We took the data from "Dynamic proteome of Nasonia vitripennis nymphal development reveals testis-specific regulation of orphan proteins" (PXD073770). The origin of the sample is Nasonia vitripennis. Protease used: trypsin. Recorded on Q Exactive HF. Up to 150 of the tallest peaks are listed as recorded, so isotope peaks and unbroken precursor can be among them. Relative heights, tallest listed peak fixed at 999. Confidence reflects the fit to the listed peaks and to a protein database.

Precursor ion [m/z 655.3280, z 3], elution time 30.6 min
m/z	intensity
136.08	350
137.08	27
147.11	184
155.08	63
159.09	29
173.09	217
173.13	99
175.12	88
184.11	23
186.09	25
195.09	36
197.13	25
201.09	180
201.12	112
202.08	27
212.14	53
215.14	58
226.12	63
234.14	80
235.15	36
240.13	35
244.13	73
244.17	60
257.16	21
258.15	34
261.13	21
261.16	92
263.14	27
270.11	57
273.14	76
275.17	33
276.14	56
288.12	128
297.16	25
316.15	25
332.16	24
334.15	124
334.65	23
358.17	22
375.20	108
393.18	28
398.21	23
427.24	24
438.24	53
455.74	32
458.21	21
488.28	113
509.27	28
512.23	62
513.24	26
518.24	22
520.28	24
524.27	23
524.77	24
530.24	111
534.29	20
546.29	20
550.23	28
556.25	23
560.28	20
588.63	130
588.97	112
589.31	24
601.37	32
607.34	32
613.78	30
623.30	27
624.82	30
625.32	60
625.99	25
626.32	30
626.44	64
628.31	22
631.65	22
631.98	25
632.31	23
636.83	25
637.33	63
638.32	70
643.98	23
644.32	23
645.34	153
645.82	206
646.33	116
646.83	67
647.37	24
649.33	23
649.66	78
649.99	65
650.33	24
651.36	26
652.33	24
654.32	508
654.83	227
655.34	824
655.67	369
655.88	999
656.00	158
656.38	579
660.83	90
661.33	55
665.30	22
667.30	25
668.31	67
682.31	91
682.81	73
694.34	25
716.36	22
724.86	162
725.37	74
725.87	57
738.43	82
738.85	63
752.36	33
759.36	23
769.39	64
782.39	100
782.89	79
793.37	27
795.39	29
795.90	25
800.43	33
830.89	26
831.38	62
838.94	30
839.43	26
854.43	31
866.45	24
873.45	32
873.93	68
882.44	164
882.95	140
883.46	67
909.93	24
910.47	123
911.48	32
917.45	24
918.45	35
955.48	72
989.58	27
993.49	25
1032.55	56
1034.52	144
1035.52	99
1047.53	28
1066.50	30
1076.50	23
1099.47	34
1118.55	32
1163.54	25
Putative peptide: AESLDKAMAHGDHIINNK, probability 0.99
Formula: C82H134N26O28S
Calculated mass: 1962.9582 Da
Error: +2.0 ppm
Share of listed intensity explained: 28%
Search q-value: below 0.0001
Taxon: Nasonia vitripennis
Precursor neutral mass: 1962.962 Da
Residues whose order the peaks leave open: D5-K6
Marked peaks: 147.11 is y1; 173.09 is a2; 201.09 is b2; 244.13 is y2-NH3; 261.16 is y2; 270.11 is b3-H2O; 288.12 is b3; 316.15 is SLD internal; 358.17 is y3-NH3; 375.20 is y3; 427.24 is y7++; 455.74 is y8++; 488.28 is y4; 524.27 is y9++; 524.77 is y9++ M+1; 588.63 is y16+++; 588.97 is y16+++ M+1; 589.31 is y16+++ M+2; 601.37 is y5; 613.78 is b12++; 625.32 is y11++; 631.65 is y17+++; 631.98 is y17+++ M+1; 632.31 is y17+++ M+2; 649.33 is precursor-H2O+++; 649.66 is precursor-NH3+++; 660.83 is y12++; 661.33 is y12++ M+1; 682.31 is b13++; 682.81 is b13++ M+1; 716.36 is y13-NH3++; 738.43 is y6; 738.85 is b14++; 782.39 is y14++; 782.89 is y14++ M+1; 795.39 is b15++; 795.90 is b15++ M+1; 838.94 is y15++; 873.45 is y16-H2O++; 873.93 is y16-NH3++; 882.44 is y16++; 882.95 is y16++ M+1; 883.46 is y16++ M+2; 910.47 is y8; 917.45 is b9; 1047.53 is y9; 1118.55 is y10